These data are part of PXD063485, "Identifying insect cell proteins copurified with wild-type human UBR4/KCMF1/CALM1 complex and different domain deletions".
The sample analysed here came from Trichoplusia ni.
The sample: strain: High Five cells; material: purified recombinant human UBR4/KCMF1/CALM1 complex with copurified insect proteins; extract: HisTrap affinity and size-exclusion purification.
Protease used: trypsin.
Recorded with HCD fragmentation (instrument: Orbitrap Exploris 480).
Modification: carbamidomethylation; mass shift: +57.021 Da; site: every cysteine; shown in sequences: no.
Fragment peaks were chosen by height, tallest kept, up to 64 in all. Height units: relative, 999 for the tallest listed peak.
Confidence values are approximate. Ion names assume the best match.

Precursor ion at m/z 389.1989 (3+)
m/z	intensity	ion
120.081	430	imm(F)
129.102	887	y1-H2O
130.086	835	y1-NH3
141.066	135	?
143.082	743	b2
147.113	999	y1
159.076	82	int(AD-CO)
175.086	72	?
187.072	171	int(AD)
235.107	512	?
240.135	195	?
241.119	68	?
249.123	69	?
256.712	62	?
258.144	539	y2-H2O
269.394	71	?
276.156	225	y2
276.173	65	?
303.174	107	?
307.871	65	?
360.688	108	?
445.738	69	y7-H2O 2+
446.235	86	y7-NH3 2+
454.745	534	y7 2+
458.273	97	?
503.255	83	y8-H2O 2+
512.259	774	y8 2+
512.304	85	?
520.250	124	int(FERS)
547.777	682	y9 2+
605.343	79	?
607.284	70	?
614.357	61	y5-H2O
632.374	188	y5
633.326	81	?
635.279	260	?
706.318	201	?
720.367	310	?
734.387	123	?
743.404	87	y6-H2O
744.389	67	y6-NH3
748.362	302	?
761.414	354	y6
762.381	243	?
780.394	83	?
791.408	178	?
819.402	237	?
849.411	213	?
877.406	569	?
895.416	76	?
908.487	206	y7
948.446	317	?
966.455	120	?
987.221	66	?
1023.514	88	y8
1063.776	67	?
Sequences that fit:
#1 AADFERSIEK | very strong
PTMs: none
Mass error: -2.3 ppm
Share of listed intensity explained: 61%
Cleavages seen: 7 of 9
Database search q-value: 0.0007